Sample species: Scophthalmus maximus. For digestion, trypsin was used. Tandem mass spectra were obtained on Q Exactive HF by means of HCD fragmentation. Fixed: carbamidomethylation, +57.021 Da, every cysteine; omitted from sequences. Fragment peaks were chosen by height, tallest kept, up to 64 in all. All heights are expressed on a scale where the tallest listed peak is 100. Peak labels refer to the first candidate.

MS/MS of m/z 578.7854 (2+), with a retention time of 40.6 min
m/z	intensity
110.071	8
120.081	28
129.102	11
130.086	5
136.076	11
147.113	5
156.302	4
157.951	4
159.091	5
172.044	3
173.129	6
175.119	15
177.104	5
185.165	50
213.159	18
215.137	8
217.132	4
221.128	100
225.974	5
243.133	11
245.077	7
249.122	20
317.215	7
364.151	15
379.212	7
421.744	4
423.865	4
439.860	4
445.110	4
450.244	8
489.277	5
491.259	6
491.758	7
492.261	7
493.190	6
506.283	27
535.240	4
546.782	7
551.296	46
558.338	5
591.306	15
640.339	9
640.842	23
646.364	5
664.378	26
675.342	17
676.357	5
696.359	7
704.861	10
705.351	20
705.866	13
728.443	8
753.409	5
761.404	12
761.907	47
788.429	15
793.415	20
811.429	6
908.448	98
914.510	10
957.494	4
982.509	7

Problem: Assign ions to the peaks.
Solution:
  221.128 a2
  908.448 y8
  551.296 y5
  120.081 imm(F)
  664.378 y6
  249.122 b2
  793.415 y7
  364.151 b3
  175.119 y1
  243.133 internal-EI
  450.244 y4
  215.137 internal-IT
  379.212 y3
  245.077 internal-DE
  493.190 b4
  646.364 y6-H2O

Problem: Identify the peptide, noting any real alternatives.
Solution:
* TFDEITAGFR - 0.99

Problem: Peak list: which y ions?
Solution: y1, y3, y4, y5, y6, y7 and y8.